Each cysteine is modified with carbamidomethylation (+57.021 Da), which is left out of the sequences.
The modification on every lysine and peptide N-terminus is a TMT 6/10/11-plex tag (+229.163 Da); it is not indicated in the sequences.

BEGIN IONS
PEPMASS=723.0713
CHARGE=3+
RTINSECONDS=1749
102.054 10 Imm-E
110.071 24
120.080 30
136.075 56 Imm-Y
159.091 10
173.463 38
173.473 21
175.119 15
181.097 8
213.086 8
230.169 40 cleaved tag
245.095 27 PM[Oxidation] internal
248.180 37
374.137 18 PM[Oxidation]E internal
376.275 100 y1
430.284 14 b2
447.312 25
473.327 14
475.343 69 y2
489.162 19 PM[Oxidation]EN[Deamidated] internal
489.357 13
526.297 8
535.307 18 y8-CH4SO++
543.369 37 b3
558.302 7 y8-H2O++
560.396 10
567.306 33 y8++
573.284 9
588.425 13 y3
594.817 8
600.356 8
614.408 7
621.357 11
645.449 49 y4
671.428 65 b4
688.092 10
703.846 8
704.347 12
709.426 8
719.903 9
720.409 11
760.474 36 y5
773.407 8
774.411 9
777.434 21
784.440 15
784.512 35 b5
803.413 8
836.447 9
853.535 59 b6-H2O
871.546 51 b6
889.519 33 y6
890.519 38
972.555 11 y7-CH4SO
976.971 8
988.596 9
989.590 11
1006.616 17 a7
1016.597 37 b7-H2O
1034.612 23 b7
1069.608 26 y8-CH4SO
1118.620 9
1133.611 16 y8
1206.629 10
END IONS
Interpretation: SLLQISYPM[Oxidation]EN[Deamidated]GIVK (0.99)
Mass error: -4.2 ppm; Share of listed intensity explained: 64%; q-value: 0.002; Taxon: Chaetomium thermophilum; Measured neutral mass: 2166.192 Da; Order taken from the database: S1-L2, P8-M9

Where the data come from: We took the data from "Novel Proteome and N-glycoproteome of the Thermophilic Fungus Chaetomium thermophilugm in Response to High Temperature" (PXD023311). Sampled organism(s): Thermochaetoides thermophila. The sample: strain: CGMCC 3.17990; material: mycelium; medium: CCM medium; time: 3 days growth; temperature: 30, 50 and 55 °C mixed in one TMT set; fraction: 10. Digest: trypsin. The fragmentation method was HCD, and the measurements were made on Q Exactive Plus.